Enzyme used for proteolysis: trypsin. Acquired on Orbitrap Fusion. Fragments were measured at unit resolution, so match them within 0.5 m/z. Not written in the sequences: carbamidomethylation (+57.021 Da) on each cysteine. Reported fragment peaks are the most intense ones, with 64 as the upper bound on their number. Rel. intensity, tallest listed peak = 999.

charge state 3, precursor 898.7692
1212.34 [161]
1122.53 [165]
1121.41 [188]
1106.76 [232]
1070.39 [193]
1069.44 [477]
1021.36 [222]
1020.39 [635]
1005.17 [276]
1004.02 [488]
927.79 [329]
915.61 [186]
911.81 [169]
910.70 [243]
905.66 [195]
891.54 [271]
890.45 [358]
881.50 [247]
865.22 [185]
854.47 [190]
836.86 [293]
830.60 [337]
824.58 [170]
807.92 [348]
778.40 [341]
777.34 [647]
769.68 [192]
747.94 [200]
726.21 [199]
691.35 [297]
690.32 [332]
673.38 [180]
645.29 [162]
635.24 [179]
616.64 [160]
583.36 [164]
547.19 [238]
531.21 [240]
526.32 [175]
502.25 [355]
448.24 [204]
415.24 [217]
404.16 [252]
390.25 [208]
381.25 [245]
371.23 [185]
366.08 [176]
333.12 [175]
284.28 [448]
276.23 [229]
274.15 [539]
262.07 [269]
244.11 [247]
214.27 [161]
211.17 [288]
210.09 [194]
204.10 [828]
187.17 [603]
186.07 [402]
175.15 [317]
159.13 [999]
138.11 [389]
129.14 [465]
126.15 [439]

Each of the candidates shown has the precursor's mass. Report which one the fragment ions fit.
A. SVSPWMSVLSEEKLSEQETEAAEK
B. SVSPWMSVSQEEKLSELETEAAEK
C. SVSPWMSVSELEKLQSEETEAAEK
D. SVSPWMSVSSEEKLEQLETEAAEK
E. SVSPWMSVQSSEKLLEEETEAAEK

Select A (SVSPWMSVLSEEKLSEQETEAAEK). Count of matched b and y ions: 15 for A, 13 for B, 12 for C, 12 for D and 12 for E.

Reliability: high
Peaks accounted for:
- y1-18, 129.14
- imm W, 159.13
- b2, 187.17
- b3, 274.15
- y2, 276.23
- b4, 371.23
- y5, 547.19
- y7, 777.34
- y7 isotope, 778.40
- y21^3, 807.92
- y22^3, 836.86
- y15^2, 854.47
- y8, 905.66
- y18^2, 1004.02
- y19^2, 1069.44
- y10, 1121.41
- y10 isotope, 1122.53